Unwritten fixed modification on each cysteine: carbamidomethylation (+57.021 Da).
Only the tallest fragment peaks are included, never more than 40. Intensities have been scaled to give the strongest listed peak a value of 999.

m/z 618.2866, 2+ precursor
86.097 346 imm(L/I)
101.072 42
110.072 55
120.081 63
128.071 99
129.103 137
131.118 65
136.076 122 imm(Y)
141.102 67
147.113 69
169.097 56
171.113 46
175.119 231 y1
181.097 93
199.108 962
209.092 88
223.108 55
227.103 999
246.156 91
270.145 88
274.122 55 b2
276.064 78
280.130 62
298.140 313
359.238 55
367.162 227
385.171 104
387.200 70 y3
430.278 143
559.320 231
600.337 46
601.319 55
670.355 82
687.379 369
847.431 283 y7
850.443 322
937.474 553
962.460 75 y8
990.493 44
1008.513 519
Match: ICDPSYIPDR (confidence 60%); or something else (confidence 40%)
Measured neutral mass: 1234.559 Da

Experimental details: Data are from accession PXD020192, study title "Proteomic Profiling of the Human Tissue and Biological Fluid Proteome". Source organism: Homo sapiens. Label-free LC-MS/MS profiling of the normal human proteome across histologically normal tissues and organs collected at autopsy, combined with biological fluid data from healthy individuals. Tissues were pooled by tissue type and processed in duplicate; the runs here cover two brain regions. The sample: material: medulla oblongata; clinical group: normal. The sample was digested using trypsin. MS instrument: Q Exactive HF | fragmentation: HCD.